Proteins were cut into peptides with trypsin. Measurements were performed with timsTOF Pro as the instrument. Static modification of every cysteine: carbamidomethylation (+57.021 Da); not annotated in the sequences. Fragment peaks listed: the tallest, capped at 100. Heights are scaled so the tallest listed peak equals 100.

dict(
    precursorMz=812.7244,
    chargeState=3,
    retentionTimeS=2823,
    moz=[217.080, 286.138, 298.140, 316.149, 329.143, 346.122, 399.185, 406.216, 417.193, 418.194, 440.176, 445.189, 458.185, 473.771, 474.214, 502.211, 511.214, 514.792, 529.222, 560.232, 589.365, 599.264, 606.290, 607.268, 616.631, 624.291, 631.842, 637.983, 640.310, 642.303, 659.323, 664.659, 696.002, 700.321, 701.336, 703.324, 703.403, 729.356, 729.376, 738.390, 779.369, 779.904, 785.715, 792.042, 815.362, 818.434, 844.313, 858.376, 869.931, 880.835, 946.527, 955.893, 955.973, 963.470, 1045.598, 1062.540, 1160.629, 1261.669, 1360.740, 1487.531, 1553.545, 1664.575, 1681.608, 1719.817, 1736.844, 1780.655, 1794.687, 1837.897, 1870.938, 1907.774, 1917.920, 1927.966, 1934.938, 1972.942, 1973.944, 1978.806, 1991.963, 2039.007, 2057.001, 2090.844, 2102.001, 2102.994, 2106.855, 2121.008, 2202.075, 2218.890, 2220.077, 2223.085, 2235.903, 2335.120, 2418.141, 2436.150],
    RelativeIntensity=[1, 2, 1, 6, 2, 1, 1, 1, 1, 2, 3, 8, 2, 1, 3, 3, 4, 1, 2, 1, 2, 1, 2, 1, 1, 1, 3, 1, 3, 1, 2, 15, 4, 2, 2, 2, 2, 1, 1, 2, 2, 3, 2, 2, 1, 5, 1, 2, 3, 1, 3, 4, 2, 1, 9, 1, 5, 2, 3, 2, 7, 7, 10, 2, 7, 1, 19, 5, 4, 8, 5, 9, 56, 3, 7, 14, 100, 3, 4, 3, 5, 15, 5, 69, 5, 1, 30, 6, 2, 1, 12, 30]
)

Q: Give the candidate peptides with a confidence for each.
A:
#1 TDVEGPTNM(+15.99)DVTDVKDNTITVR, probability 99%

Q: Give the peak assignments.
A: y18 at 1991.963; y19 at 2121.008; y17 at 1934.938; y20 at 2220.077; precursor at 2436.150; y19-H2O at 2102.994; y18-CH4SO at 1927.966; y9 at 1045.598; b4 at 445.189; y15 at 1736.844; y18-H2O at 1973.944; b3 at 316.149; y16 at 1837.897; y17-NH3 at 1917.920; y20-H2O at 2202.075; y10 at 1160.629; y7 at 818.434; y19-CH4SO at 2057.001; y17-CH4SO at 1870.938; b5 at 502.211; y8 at 946.527; y12 at 1360.740; a5 at 474.214; y6 at 703.403; y15-NH3 at 1719.817; b7 at 700.321; int. VEG at 286.138; y11 at 1261.669; y5 at 589.365; b16-H2O++ at 858.376; y13++ at 738.390; b2 at 217.080; y21 at 2335.120; b3-H2O at 298.140; y9-NH3++ at 514.792; y8++ at 473.771; y13-H2O++ at 729.376; b6 at 599.264
Likely interfering peptide: EAEQALLQCCDMEDHAECVK (3+, m/z 812.67): b4 at 458.185; b5 at 529.222; y5 at 606.290; b6 at 642.303; y12 at 1553.545; y13 at 1681.608; y14 at 1794.687; y15 at 1907.774; y16 at 1978.806; y17 at 2106.855; y18 at 2235.903